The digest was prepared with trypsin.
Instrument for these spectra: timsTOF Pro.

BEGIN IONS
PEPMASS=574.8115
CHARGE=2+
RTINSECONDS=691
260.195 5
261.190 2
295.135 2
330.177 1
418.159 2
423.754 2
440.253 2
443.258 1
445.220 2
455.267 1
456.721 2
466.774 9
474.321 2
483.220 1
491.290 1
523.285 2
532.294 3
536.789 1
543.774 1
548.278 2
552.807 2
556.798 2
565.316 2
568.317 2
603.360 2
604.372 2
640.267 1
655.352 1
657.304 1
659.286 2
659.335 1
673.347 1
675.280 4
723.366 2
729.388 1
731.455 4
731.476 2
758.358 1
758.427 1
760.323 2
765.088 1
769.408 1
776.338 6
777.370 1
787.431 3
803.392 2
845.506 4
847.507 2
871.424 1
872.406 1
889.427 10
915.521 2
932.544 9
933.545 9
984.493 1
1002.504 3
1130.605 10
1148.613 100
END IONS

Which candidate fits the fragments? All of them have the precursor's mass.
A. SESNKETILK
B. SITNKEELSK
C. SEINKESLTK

SESNKETILK, listed as A. b and y ions that find a matching peak: 12 for A, 2 for B and 3 for C.

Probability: 99%
Marked peaks:
260.195 y2
330.177 internal-SNK
418.159 b4
445.220 b8^2+
466.774 y8^2+
474.321 y4
603.360 y5
731.476 y6
776.338 b7
845.506 y7
871.424 b8-H2O
872.406 b8-NH3
889.427 b8
915.521 y8-NH3
932.544 y8
933.545 y8 isotope
984.493 b9-H2O
1002.504 b9
1148.613 parent